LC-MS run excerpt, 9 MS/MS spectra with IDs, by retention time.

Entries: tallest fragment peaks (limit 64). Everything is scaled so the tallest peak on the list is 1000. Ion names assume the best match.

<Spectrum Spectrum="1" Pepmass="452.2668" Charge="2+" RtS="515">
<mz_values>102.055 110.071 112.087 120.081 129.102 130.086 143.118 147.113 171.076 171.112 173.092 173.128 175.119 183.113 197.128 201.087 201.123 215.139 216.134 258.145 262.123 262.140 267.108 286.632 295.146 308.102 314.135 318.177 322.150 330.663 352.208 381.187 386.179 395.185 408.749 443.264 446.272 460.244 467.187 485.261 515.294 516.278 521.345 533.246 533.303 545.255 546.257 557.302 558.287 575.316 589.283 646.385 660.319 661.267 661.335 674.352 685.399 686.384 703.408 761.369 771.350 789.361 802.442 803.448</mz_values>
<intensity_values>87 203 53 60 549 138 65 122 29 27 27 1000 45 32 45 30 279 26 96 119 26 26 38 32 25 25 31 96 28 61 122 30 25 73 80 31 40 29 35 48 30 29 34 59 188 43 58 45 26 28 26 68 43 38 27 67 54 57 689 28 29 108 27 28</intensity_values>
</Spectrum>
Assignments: 147.113 is y1 +K | 318.177 is y3 +GN | 446.272 is y4 +K | 533.303 is y5 +S | 646.385 is y6 +L | 703.408 is y7 +G | 352.208 is y7^2 | 408.749 is y8^2 +L | 201.123 is b2 +SL | 258.145 is b3 +G | 129.102 is y1-H2O | 130.086 is y1-NH3 | 515.294 is y5-H2O | 516.278 is y5-NH3 | 685.399 is y7-H2O | 686.384 is y7-NH3 | 183.113 is b2-H2O | 173.128 is a2 | 443.264 is p-H2O^2 | 143.118 is LG-CO internal | 171.112 is LG internal | 216.134 is SK internal
Potential peptides:
- SLGLSKGNK - firm
PTMs: none
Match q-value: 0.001
Source protein: Eukaryotic translation elongation factor 1 epsilon-1 (EEF1E1, O43324)

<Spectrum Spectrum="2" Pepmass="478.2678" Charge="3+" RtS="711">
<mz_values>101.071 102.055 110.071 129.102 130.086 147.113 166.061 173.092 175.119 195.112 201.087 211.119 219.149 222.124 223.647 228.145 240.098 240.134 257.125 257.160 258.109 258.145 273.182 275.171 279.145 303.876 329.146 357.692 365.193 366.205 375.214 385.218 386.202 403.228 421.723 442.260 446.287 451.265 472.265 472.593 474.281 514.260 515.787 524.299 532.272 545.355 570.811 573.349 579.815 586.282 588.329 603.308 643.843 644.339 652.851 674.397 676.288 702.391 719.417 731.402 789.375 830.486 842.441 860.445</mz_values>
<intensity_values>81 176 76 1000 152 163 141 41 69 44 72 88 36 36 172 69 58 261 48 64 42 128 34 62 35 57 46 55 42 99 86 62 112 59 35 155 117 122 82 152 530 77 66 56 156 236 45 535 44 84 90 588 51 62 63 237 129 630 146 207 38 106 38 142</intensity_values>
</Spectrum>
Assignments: 147.113 is y1 +K | 275.171 is y2 +Q | 403.228 is y3 +Q | 532.272 is y4 +E | 603.308 is y5 +A | 731.402 is y6 +K | 366.205 is y6^2 | 860.445 is y7 +E | 228.145 is b2 +AR | 375.214 is b3 +F | 474.281 is b4 +V | 573.349 is b5 +V | 702.391 is b6 +E | 830.486 is b7 +K | 451.265 is b8^2 +A | 515.787 is b9^2 +E | 579.815 is b10^2 +Q | 643.843 is b11^2 +Q | 129.102 is y1-H2O | 130.086 is y1-NH3 | 257.160 is y2-H2O | 258.145 is y2-NH3 | 385.218 is y3-H2O | 386.202 is y3-NH3 | 514.260 is y4-H2O | 586.282 is y5-NH3 | 357.692 is y6-NH3^2 | 842.441 is y7-H2O | 421.723 is y7-H2O^2 | 211.119 is b2-NH3 | 442.260 is b8-H2O^2 | 570.811 is b10-H2O^2 | 446.287 is a4 | 545.355 is a5 | 674.397 is a6 | 472.265 is p-H2O^3 | 472.593 is p-NH3^3 | 173.092 is AE-CO internal | 201.087 is AE internal | 240.098 is EQ-H2O internal | 257.125 is QQ internal | 258.109 is EQ internal | 329.146 is AEQ internal | 101.071 is imm(Q) | 102.055 is imm(E) | 644.339 is b11^2+i
Potential peptides:
- ARFVVEKAEQQK - firm
PTMs: none
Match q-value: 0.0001
Source protein: Prohibitin 1 (PHB1, P35232)

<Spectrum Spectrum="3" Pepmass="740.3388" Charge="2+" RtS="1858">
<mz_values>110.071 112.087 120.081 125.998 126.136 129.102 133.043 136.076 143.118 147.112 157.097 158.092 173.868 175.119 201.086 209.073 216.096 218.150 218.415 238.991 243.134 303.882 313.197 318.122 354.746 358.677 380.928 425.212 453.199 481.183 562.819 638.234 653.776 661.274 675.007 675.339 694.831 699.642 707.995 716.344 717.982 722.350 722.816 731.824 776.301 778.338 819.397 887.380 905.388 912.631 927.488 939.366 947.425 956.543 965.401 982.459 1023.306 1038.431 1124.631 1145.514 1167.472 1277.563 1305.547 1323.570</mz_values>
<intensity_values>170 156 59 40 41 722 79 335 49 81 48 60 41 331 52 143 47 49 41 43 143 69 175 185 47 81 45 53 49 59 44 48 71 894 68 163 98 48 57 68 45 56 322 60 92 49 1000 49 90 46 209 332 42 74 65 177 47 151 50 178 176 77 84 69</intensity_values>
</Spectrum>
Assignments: 175.119 is y1 +R | 661.274 is y4 +YYC[+57.0215] | 776.301 is y5 +D | 939.366 is y6 +Y | 1038.431 is y7 +V | 1167.472 is y8 +E | 1323.570 is y9 +R | 157.097 is b2 +GV | 313.197 is b3 +R | 819.397 is b7 | 982.459 is b8 +Y | 1145.514 is b9 +Y | 1305.547 is b10 +C[+57.0215] | 158.092 is y1-NH3 | 318.122 is y2-NH3 | 481.183 is y3-NH3 | 653.776 is y9-NH3^2 | 425.212 is b4-NH3 | 129.102 is a2 | 1277.563 is a10 | 731.824 is p-NH3^2 | 112.087 is imm(R-NH3) | 133.043 is imm(C(cam)) | 136.076 is imm(Y)
Potential peptides:
- GVREVYDYYC[+57.0215]R - firm
PTMs: carbamidomethylation on C10
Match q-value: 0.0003
Source protein: Titin (TTN, Q8WZ42)

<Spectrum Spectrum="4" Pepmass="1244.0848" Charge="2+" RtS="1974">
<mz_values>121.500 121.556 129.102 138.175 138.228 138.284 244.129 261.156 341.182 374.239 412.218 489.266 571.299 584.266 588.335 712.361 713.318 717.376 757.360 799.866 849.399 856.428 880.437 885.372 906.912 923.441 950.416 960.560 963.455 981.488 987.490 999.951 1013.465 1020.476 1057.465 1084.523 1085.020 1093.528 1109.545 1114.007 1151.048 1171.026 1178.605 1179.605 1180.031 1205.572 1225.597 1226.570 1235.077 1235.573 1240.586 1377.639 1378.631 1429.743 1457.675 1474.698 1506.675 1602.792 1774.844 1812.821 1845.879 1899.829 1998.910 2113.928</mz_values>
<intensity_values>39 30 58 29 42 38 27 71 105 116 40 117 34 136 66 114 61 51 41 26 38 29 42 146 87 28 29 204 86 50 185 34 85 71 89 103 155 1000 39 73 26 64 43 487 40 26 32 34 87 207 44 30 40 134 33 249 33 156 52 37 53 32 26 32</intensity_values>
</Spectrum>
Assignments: 261.156 is y2 +NK | 374.239 is y3 +L | 489.266 is y4 +D | 588.335 is y5 +V | 717.376 is y6 +E | 880.437 is y7 +Y | 981.488 is y8 +T | 1109.545 is y9 +Q | 1240.586 is y10 +M | 1377.639 is y11 +H | 1474.698 is y12 +P | 1602.792 is y13 +K | 1774.844 is y15 +GD | 1845.879 is y16 +A | 923.441 is y16^2 | 987.490 is y17^2 +K | 1093.528 is y19^2 +PD | 1151.048 is y20^2 +D | 713.318 is b6 | 885.372 is b8 +GD | 1013.465 is b9 +K | 1506.675 is b13 | 1899.829 is b16 +TYE | 950.416 is b16^2 | 1998.910 is b17 +V | 999.951 is b17^2 | 2113.928 is b18 +D | 1057.465 is b18^2 | 1114.007 is b19^2 +L | 1171.026 is b20^2 +N | 129.102 is y1-H2O | 244.129 is y2-NH3 | 1457.675 is y12-NH3 | 1084.523 is y19-H2O^2 | 1085.020 is y19-NH3^2 | 1235.077 is p-H2O^2 | 1235.573 is p-NH3^2 | 341.182 is PDK internal | 412.218 is PDKA internal | 584.266 is PDKAGD internal
Potential peptides:
- WDPDKAGDKPHMQTYEVDLNK - firm
PTMs: none
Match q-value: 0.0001
Source protein: Succinate dehydrogenase [ubiquinone] iron-sulfur subunit, mitochondrial (SDHB, P21912)

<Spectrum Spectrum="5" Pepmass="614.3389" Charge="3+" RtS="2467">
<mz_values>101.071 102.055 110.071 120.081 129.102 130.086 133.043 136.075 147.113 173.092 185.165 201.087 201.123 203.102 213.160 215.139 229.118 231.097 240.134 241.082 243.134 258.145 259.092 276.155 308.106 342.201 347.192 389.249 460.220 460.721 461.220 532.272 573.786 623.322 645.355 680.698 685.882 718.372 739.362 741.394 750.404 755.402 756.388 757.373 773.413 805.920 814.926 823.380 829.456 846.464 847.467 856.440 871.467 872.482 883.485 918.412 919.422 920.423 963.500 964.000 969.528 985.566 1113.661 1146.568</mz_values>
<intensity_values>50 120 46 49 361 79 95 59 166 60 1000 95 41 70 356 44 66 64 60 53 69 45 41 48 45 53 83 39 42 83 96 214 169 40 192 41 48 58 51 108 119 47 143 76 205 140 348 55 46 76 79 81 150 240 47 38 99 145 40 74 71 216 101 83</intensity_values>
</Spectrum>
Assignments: 147.113 is y1 +K | 276.155 is y2 +E | 347.192 is y3 +A | 532.272 is y5 +GQ | 645.355 is y6 +L | 773.413 is y7 +Q | 872.482 is y8 +V | 985.566 is y9 +L | 1113.661 is y10 +K | 685.882 is y12^2 +EQ | 750.404 is y13^2 +E | 814.926 is y14^2 +E | 871.467 is y15^2 +L | 213.160 is b2 +VL | 342.201 is b3 +E | 856.440 is b7 | 969.528 is b8 +L | 129.102 is y1-H2O | 130.086 is y1-NH3 | 258.145 is y2-H2O | 755.402 is y7-H2O | 756.388 is y7-NH3 | 741.394 is y13-H2O^2 | 805.920 is y14-H2O^2 | 185.165 is a2 | 173.092 is AE-CO internal | 201.087 is AE internal | 215.139 is LE-CO internal | 231.097 is EE-CO internal | 241.082 is EE-H2O internal | 243.134 is LE internal | 259.092 is EE internal | 101.071 is imm(Q) | 102.055 is imm(E)
Potential peptides:
- VLEEEQKLVQLGQAEK - firm
PTMs: none
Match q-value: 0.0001
Source protein: Ubiquinone biosynthesis protein COQ9, mitochondrial (COQ9, O75208)

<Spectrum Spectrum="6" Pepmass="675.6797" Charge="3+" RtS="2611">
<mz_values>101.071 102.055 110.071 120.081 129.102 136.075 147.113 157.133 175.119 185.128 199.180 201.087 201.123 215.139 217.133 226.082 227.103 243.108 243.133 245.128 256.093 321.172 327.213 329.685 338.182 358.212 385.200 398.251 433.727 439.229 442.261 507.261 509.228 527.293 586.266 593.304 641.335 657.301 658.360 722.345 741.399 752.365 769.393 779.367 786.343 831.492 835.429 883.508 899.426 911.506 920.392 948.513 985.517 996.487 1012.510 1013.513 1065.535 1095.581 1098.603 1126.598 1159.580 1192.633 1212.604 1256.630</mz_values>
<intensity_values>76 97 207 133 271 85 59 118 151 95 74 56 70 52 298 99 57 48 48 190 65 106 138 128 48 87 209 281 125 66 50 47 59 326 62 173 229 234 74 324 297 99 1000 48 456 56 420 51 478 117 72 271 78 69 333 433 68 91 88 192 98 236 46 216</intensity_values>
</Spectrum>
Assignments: 175.119 is y1 +R | 338.182 is y2 +Y | 439.229 is y3 +T | 586.266 is y4 +M[+15.9949] | 657.301 is y5 +A | 786.343 is y6 +E | 899.426 is y7 +I | 1012.510 is y8 +L | 1159.580 is y9 +F | 1256.630 is y10 +P | 327.213 is b3 +RAV | 398.251 is b4 +A | 527.293 is b5 +E | 641.335 is b6 +N | 321.172 is b6^2 | 769.393 is b7 +Q | 385.200 is b7^2 | 433.727 is b8^2 +P | 1013.513 is b9 +F | 507.261 is b9^2 | 1126.598 is b10 +L | 593.304 is y5-CH4SO | 722.345 is y6-CH4SO | 835.429 is y7-CH4SO | 948.513 is y8-CH4SO | 1095.581 is y9-CH4SO | 1192.633 is y10-CH4SO | 752.365 is b7-NH3 | 996.487 is b9-NH3 | 741.399 is a7 | 985.517 is a9 | 1098.603 is a10 | 201.087 is AE internal | 215.139 is IE-CO internal | 217.133 is PF-CO internal | 243.108 is NQ internal | 243.133 is IE internal | 245.128 is PF internal | 358.212 is PFL internal | 101.071 is imm(Q) | 102.055 is imm(E) | 120.081 is imm(F) | 136.075 is imm(Y)
Potential peptides:
- RAVAENQPFLIEAM[+15.9949]TYR - firm
PTMs: oxidation on M14
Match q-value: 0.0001
Source protein: 2-oxoisovalerate dehydrogenase subunit alpha, mitochondrial (BCKDHA, P12694)

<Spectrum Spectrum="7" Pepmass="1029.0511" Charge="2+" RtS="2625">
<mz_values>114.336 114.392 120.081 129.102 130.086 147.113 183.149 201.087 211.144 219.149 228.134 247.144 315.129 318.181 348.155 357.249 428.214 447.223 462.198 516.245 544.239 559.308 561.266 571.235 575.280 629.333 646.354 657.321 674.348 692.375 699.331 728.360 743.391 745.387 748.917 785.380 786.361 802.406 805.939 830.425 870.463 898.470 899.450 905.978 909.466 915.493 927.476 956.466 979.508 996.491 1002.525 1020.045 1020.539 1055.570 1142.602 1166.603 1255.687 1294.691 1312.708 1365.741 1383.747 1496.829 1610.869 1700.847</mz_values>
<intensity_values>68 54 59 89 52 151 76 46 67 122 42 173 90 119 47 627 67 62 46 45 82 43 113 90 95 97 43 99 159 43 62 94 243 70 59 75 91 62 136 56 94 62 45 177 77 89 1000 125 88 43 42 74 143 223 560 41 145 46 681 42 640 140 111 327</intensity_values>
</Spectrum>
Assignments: 147.113 is y1 +K | 357.249 is y3 +PI | 559.308 is y5 +SD | 743.391 is y7 +PS | 830.425 is y8 +S | 927.476 is y9 +P | 1055.570 is y10 +K | 1142.602 is y11 +S | 1255.687 is y12 +L | 1312.708 is y13 +G | 1383.747 is y14 +A | 692.375 is y14^2 | 1496.829 is y15 +L | 748.917 is y15^2 | 1610.869 is y16 +N | 805.939 is y16^2 | 870.463 is y17^2 +E | 905.978 is y18^2 +A | 979.508 is y19^2 +F | 247.144 is b2 +VF | 318.181 is b3 +A | 447.223 is b4 +E | 561.266 is b5 +N | 674.348 is b6 +L | 745.387 is b7 +A | 802.406 is b8 +G | 915.493 is b9 +L | 1002.525 is b10 +S | 1700.847 is b17 | 899.450 is b18^2 +P | 129.102 is y1-H2O | 130.086 is y1-NH3 | 909.466 is y9-H2O | 1294.691 is y13-H2O | 1365.741 is y14-H2O | 544.239 is b5-NH3 | 657.321 is b6-NH3 | 728.360 is b7-NH3 | 785.380 is b8-NH3 | 898.470 is b9-NH3 | 219.149 is a2 | 646.354 is a6 | 1020.045 is p-H2O^2 | 1020.539 is p-NH3^2 | 183.149 is PI-CO internal | 201.087 is AE internal | 211.144 is PI internal | 228.134 is NL internal | 315.129 is AEN internal | 348.155 is FAE internal | 428.214 is AENL internal | 462.198 is FAEN internal | 571.235 is PSPSSD internal | 120.081 is imm(F)
Potential peptides:
- VFAENLAGLSKPSPSSDPIK - firm
PTMs: none
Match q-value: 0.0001
Source protein: Titin (TTN, Q8WZ42)

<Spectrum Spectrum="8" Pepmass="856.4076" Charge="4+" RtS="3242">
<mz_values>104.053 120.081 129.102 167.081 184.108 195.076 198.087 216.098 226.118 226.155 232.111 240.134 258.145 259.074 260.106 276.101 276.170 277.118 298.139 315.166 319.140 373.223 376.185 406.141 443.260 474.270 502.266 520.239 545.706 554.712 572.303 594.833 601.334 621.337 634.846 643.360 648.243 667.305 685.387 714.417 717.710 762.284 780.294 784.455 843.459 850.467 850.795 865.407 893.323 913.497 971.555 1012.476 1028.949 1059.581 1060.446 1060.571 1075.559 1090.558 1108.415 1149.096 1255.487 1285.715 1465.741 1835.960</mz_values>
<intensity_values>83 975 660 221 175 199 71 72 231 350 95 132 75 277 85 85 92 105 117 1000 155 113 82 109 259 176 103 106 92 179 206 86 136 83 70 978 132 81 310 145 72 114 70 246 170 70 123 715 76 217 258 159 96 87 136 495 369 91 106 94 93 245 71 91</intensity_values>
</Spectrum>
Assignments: 315.166 is y3 +PQA | 443.260 is y4 +K | 572.303 is y5 +E | 685.387 is y6 +I | 784.455 is y7 +V | 913.497 is y8 +E | 1060.571 is y9 +F | 594.833 is y10^2 +K | 1285.715 is y11 +P | 643.360 is y11^2 | 1075.559 is y18^2 | 1149.096 is y19^2 +F | 276.101 is b2 +QM[+15.9949] | 780.294 is b7 | 298.139 is y3-NH3 | 634.846 is y11-NH3^2 | 259.074 is b2-NH3 | 406.141 is b3-NH3 | 648.243 is b6-NH3 | 762.284 is b7-H2O | 893.323 is b8-H2O | 1108.415 is b10-H2O | 1255.487 is b11-H2O | 1060.446 is b18-H2O^2 | 198.087 is NT-H2O internal | 216.098 is NT internal | 226.118 is PQ internal | 226.155 is PK internal | 240.134 is EK-H2O internal | 258.145 is EK internal | 276.170 is FK internal | 277.118 is FE internal | 319.140 is FGN internal | 373.223 is PKF internal | 376.185 is FEV internal | 474.270 is PTFK internal | 502.266 is PKFE internal | 520.239 is KFED internal | 601.334 is PKFEV internal | 621.337 is PTFKF internal | 714.417 is PKFEVI internal | 104.053 is imm(M) | 120.081 is imm(F)
Potential peptides:
- QM[+15.9949]FGNADMNTFPTFKFEDPKFEVIEKPQA - good
PTMs: oxidation on M2
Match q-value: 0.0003
Source protein: ATP synthase peripheral stalk subunit F6, mitochondrial (ATP5PF, P18859)

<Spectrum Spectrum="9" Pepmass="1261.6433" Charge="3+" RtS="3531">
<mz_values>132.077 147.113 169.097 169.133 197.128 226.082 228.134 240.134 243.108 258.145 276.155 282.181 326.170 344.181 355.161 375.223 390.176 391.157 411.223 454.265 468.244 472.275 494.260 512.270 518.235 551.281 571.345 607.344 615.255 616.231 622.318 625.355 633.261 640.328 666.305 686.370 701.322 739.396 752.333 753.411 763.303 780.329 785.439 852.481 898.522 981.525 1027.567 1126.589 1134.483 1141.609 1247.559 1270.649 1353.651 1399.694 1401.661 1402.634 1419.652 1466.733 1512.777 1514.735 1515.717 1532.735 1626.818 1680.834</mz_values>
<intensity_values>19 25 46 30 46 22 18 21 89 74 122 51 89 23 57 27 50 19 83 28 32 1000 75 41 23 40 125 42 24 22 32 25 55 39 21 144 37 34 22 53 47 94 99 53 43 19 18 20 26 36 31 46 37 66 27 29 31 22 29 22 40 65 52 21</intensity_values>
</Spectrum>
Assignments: 147.113 is y1 +K | 276.155 is y2 +E | 375.223 is y3 +V | 472.275 is y4 +P | 571.345 is y5 +V | 686.370 is y6 +D | 785.439 is y7 +V | 898.522 is y8 +I | 1027.567 is y9 +E | 1141.609 is y10 +N | 1270.649 is y11 +E | 1399.694 is y12 +E | 1512.777 is y13 +L | 1626.818 is y14 +N | 243.108 is b2 +NQ | 390.176 is b3 +F | 518.235 is b4 +Q | 633.261 is b5 +D | 780.329 is b6 +F | 1134.483 is b9 +PEQ | 1247.559 is b10 +L | 1419.652 is b12 +TA | 1532.735 is b13 +L | 258.145 is y2-H2O | 454.265 is y4-H2O | 226.082 is b2-NH3 | 615.255 is b5-H2O | 616.231 is b5-NH3 | 763.303 is b6-NH3 | 1402.634 is b12-NH3 | 1514.735 is b13-H2O | 1515.717 is b13-NH3 | 752.333 is a6 | 169.097 is PA internal | 169.133 is VP-CO internal | 197.128 is VP internal | 228.134 is IN internal | 282.181 is ALP internal | 326.170 is PVE internal | 344.181 is LET internal | 355.161 is PEQ internal | 411.223 is PALE internal | 468.244 is PEQL internal | 512.270 is PALET internal | 625.355 is PALETI internal | 640.328 is PEQLTA internal
Potential peptides:
- NQFQDFPEQLTALPALETINLEENEIVDVPVEK - firm
PTMs: none
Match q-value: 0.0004
Source protein: Leucine-rich repeat-containing protein 20 (LRRC20, Q8TCA0)

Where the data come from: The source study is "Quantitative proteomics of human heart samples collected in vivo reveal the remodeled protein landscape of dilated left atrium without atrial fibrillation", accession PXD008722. Species sampled: Homo sapiens. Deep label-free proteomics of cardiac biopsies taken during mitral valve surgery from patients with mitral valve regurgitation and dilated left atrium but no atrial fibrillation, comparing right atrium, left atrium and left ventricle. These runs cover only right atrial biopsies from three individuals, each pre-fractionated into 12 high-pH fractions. Conditions of this sample: material: right atrium biopsy; clinical group: mitral valve regurgitation; fraction: 4. Enzyme used for proteolysis: trypsin. MS2 spectra: HCD, acquired on Q Exactive.